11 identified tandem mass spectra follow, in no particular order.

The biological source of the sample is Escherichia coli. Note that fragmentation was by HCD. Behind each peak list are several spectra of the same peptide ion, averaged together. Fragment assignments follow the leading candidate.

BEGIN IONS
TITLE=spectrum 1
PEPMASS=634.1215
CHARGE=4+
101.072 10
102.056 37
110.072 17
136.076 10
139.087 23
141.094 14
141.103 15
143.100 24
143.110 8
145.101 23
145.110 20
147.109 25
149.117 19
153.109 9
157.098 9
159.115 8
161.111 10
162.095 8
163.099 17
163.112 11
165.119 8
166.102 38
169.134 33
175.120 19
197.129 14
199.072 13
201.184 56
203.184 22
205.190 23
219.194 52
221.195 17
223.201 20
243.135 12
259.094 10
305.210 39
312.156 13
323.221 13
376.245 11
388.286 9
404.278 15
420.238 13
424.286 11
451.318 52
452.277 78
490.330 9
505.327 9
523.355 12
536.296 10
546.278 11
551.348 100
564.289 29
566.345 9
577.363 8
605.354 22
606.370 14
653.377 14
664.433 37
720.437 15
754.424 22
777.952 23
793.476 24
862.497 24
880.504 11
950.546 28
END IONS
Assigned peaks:
immonium E: 102.056
cleaved tag: 305.210
a1: 424.286
y1: 451.318
b1: 452.277
a2: 523.355
b2: 551.348
y2: 566.345
internal N(+0.98)GK(+304.21): 605.354
y3: 653.377
b3: 664.433
y8 2+: 720.437
y4: 754.424
y9 2+: 777.952
b4: 793.476
b5-H2O: 862.497
b5: 880.504
y6: 950.546
Putative peptide: (+304.21)-FVLESVN(+0.98)GK(+304.21)PVTSDK(+304.21)
Probability correct: 0.99
Calculated monoisotopic mass: 2532.4567 Da
Order not shown by the fragments: G8-K9, P10-V11

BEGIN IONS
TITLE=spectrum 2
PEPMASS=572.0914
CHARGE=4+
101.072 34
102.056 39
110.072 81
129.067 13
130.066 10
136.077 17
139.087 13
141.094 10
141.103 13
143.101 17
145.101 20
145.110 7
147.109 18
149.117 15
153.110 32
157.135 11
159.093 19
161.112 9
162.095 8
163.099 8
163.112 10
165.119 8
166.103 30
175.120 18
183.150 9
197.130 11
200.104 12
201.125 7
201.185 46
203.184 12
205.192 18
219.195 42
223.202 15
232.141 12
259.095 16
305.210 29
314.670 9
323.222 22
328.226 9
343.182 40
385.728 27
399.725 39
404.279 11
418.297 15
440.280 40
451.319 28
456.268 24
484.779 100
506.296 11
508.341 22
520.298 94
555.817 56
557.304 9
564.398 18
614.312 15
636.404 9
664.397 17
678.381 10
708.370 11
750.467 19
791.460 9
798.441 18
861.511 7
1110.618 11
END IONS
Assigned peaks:
immonium Q: 101.072
immonium E: 102.056
immonium H: 110.072
internal GAA: 200.104
cleaved tag: 305.210
b3 2+: 314.670
b4 2+: 343.182
b5 2+: 399.725
b6 2+: 456.268
b7 2+: 484.779
b8 2+: 520.298
b9 2+: 555.817
b2: 557.304
y2: 564.398
y4: 750.467
b5: 798.441
b9: 1110.618
Putative peptide: (+304.21)-HDAGLLGAALLAQGEK(+304.21)L
Probability correct: 0.99
Calculated monoisotopic mass: 2284.3364 Da
Order not shown by the fragments: H1-D2, L10-Q13, G14-E15, K16-L17

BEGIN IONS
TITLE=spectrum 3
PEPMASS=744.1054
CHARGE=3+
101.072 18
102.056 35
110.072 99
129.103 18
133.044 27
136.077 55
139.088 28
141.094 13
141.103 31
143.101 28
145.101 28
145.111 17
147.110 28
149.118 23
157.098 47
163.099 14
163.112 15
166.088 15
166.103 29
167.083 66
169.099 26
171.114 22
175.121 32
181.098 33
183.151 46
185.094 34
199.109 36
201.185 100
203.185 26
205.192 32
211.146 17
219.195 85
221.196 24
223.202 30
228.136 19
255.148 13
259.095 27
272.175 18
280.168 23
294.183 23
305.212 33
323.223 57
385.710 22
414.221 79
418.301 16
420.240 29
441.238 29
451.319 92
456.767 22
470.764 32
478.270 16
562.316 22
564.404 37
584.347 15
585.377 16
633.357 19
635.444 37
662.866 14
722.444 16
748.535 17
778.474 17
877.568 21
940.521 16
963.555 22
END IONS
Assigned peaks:
immonium E: 102.056
immonium H: 110.072
y1: 175.121
y2-NH3: 255.148
y2: 272.175
cleaved tag: 305.212
b1: 420.240
b5 2+: 584.347
y5: 585.377
y6: 722.444
Putative peptide: (+304.21)-DSLK(+304.21)DEVLHSLLPR
Probability correct: 0.90
Calculated monoisotopic mass: 2229.2942 Da
Order not shown by the fragments: S2-D5, E6-L8, S10-L12

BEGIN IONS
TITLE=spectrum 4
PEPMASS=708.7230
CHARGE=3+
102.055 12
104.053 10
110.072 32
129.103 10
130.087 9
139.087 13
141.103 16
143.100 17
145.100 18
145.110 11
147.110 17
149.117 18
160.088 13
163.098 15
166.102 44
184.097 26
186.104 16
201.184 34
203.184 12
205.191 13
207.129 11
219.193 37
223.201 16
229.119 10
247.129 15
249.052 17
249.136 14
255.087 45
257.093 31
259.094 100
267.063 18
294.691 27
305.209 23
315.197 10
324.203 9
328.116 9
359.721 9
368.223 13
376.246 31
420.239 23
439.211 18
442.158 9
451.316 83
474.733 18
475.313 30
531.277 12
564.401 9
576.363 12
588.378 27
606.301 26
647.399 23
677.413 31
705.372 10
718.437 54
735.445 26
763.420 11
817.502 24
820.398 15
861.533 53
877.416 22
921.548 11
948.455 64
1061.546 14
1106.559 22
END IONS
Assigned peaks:
immonium H: 110.072
y2 2+: 294.691
cleaved tag: 305.209
y3 2+: 368.223
b1: 420.239
y1: 451.316
y2: 588.378
b3: 606.301
b4: 705.372
y3: 735.445
b5: 820.398
b6: 877.416
y5: 921.548
b7: 948.455
b8: 1061.546
Putative peptide: (+304.21)-DADVDGALAASVFHK(+304.21)
Probability correct: 0.99
Calculated monoisotopic mass: 2123.1472 Da
Order not shown by the fragments: A2-D3, S11-V12

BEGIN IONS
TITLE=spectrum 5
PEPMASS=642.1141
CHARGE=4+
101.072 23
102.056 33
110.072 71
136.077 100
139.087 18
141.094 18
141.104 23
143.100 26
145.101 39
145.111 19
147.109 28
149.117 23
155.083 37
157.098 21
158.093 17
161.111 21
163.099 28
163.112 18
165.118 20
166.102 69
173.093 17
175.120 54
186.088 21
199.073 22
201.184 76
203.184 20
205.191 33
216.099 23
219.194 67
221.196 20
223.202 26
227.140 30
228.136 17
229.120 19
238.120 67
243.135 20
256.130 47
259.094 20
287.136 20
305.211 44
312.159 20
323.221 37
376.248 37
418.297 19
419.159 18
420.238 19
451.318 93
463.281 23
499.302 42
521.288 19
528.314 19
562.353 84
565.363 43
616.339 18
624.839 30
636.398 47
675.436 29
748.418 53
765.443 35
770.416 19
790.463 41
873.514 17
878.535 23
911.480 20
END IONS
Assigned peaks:
immonium E: 102.056
internal PGT-H2O: 238.120
internal PGT: 256.130
internal ATN: 287.136
cleaved tag: 305.211
b1: 376.248
y1: 451.318
b2: 463.281
b3: 562.353
y2: 565.363
y3: 636.398
b4: 675.436
y4-NH3: 748.418
y4: 765.443
b5: 790.463
b6-H2O: 873.514
y5: 878.535
Putative peptide: (+304.21)-ASVIDTATNAAPGTILEANK(+304.21)
Probability correct: 0.99
Calculated monoisotopic mass: 2564.4271 Da
Order not shown by the fragments: T6-I15

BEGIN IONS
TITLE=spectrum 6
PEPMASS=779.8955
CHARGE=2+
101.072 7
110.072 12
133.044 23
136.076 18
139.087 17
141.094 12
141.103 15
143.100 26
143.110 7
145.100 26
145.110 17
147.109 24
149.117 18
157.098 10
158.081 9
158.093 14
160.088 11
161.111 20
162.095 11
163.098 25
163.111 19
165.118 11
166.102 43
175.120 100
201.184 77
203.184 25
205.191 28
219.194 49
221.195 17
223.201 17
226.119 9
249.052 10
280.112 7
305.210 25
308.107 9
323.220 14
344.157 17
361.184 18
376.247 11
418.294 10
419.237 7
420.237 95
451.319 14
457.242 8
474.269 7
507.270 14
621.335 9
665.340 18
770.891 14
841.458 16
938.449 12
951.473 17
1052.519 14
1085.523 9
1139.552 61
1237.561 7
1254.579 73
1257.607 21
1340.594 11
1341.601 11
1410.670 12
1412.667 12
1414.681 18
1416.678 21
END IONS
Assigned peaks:
immonium C(cam): 133.044
y1-NH3: 158.093
y1: 175.120
cleaved tag: 305.210
y3-NH3: 344.157
y3: 361.184
b1: 420.237
y4-NH3: 457.242
y4: 474.269
b2: 507.270
y5: 621.335
b4: 665.340
precursor-H2O 2+: 770.891
b6: 938.449
y8: 951.473
y9: 1052.519
b7: 1085.523
y10: 1139.552
Putative peptide: (+304.21)-DSTGIC(+57.02)FIGER
Probability correct: 0.99
Calculated monoisotopic mass: 1557.7764 Da
Order not shown by the fragments: I5-C6, G9-E10

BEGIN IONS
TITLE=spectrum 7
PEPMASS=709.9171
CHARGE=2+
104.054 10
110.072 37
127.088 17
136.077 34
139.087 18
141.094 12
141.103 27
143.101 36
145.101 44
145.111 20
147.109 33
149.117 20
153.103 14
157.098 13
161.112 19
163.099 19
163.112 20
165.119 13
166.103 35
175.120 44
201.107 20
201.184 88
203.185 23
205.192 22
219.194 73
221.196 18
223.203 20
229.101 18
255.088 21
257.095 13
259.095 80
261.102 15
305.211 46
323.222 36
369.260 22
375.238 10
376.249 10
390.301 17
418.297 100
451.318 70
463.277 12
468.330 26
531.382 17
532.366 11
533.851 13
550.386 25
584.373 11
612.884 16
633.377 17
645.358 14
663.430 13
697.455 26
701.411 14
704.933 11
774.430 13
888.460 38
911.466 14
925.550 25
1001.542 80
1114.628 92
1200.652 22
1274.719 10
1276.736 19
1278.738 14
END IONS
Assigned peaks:
y1: 175.120
cleaved tag: 305.211
y3: 375.238
a1: 390.301
b1: 418.297
b2: 531.382
y6: 645.358
precursor-NH3 2+: 701.411
y7: 774.430
y8: 888.460
y9: 1001.542
Putative peptide: (+304.21)-IINEVNGISR
Probability correct: 0.99
Calculated monoisotopic mass: 1417.8196 Da
Order not shown by the fragments: V5-G7, I8-S9

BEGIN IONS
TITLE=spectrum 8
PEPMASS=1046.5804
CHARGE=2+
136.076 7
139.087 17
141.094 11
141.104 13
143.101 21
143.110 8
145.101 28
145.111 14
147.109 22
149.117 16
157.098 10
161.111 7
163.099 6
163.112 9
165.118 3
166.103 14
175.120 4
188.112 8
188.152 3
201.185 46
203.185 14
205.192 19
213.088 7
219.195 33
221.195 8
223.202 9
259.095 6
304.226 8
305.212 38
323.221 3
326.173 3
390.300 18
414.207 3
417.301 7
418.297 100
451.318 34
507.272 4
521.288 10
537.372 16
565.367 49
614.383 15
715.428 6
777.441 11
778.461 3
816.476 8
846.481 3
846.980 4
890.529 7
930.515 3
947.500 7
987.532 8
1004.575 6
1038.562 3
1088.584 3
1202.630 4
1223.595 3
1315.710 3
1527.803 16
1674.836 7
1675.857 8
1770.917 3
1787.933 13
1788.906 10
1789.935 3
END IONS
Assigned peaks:
immonium Y: 136.076
cleaved tag: 305.212
internal PDL: 326.173
a1: 390.300
b1: 418.297
y1: 451.318
a2: 537.372
b2: 565.367
y2: 614.383
y3: 715.428
b4: 777.441
y4: 816.476
b5: 890.529
y5: 930.515
y6: 987.532
b6: 1004.575
y7: 1088.584
y8: 1202.630
y9: 1315.710
y11: 1527.803
y12: 1674.836
y12 isotope: 1675.857
Putative peptide: (+304.21)-IFPDLNTGNTTYK(+304.21)
Probability correct: 0.99
Calculated monoisotopic mass: 2091.1462 Da
Order not shown by the fragments: P3-D4

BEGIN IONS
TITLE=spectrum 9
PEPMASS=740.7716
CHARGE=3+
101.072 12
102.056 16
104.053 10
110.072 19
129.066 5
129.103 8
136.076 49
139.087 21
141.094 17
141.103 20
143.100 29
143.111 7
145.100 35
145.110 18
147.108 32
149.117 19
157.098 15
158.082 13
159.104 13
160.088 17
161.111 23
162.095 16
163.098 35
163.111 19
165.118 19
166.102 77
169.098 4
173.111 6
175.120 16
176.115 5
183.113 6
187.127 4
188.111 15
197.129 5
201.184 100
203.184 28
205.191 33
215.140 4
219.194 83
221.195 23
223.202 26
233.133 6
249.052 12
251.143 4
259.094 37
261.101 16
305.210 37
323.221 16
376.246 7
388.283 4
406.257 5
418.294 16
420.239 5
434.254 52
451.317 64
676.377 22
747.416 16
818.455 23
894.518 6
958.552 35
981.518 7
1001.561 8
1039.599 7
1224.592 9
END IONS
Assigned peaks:
immonium E: 102.056
immonium Y: 136.076
cleaved tag: 305.210
a1: 406.257
b1: 434.254
y1: 451.317
b3: 676.377
b4: 747.416
b5: 818.455
b6: 981.518
b8: 1224.592
Putative peptide: (+304.21)-EIEAAYNELK(+304.21)K(+304.21)
Probability correct: 0.99
Calculated monoisotopic mass: 2219.2930 Da
Order not shown by the fragments: I2-E3, N7-E8, L9-K10

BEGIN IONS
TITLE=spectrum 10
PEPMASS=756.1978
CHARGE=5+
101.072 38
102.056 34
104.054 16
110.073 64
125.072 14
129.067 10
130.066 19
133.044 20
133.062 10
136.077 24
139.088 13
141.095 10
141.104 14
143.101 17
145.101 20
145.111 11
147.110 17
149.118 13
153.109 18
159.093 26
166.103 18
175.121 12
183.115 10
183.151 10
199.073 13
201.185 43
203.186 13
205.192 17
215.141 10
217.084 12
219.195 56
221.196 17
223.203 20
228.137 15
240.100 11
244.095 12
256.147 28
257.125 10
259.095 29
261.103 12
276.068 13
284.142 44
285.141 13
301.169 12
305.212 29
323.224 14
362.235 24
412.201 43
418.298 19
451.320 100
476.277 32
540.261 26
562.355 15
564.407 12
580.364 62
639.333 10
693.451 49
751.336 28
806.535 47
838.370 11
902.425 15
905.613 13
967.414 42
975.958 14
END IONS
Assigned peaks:
immonium Q: 101.072
immonium E: 102.056
immonium M: 104.054
immonium H: 110.073
immonium C(cam): 133.044
immonium W: 159.093
cleaved tag: 305.212
b1: 362.235
internal PWQ: 412.201
y1: 451.320
b2: 476.277
internal PWQQ: 540.261
y2-H2O: 562.355
y2: 580.364
internal PWQQV: 639.333
y3: 693.451
b4: 751.336
y4: 806.535
b5: 838.370
b13 2+: 902.425
y5: 905.613
b6: 967.414
b14 2+: 975.958
Putative peptide: (+304.21)-GNC(+57.02)DSEVDQMLLHFPITAPWQQVLLEK(+304.21)
Probability correct: 0.90
Calculated monoisotopic mass: 3775.9527 Da
Order not shown by the fragments: C3-D4, V7-H13, P15-Q22

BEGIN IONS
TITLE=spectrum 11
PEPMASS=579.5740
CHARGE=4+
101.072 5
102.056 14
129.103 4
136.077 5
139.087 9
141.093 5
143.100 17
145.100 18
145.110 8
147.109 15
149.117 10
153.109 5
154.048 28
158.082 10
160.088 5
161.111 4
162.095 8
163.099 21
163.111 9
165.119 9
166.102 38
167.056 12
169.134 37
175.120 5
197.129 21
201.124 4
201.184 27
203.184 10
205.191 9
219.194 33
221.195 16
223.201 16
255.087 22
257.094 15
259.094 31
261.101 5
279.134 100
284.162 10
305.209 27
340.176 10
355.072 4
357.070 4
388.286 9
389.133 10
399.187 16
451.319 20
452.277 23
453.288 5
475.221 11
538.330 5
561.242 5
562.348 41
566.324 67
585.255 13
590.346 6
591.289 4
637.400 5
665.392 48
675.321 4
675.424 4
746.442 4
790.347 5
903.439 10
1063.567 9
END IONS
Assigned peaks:
immonium E: 102.056
immonium Y: 136.077
y2: 279.134
internal PVS: 284.162
cleaved tag: 305.209
internal SDAD: 389.133
internal PVSD: 399.187
b1: 452.277
b1 isotope: 453.288
a2: 538.330
b2: 566.324
internal PVSDAD: 585.255
a3: 637.400
b3: 665.392
internal IEK(+304.21): 675.424
b7: 1063.567
Putative peptide: (+304.21)-FNVPVSDADIEK(+304.21)LPY
Probability correct: 0.90
Calculated monoisotopic mass: 2314.2670 Da
Order not shown by the fragments: P4-D7, A8-L13, P14-Y15